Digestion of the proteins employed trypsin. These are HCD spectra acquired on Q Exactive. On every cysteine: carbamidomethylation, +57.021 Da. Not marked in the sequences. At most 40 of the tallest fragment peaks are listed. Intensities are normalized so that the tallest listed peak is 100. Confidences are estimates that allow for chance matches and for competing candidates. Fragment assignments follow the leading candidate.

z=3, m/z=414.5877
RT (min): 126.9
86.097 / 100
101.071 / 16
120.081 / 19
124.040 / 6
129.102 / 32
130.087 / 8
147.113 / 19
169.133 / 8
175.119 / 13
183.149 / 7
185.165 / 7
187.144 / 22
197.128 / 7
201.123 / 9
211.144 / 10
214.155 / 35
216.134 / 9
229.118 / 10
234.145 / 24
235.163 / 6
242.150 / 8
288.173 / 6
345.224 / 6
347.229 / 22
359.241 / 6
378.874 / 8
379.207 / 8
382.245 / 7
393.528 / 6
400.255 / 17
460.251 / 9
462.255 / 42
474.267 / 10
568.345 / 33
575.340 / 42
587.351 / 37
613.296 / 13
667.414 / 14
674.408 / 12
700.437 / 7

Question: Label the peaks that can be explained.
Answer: y1 = 147.113; y2 = 234.145; y3 = 347.229; y4 = 462.255; y5 = 575.340; y5++ = 288.173; y6 = 674.408; b4 = 400.255; b6 = 568.345; b7 = 667.414; y1-H2O = 129.102; y1-NH3 = 130.087; y2-H2O = 216.134; b4-H2O = 382.245; LP-CO internal = 183.149; LS internal = 201.123; LP internal = 211.144; ID internal = 229.118; Imm-L/I = 86.097

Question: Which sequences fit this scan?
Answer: ASKLPAVIDLSK
Match probability: 0.99

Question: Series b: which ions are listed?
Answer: b4, b6 and b7.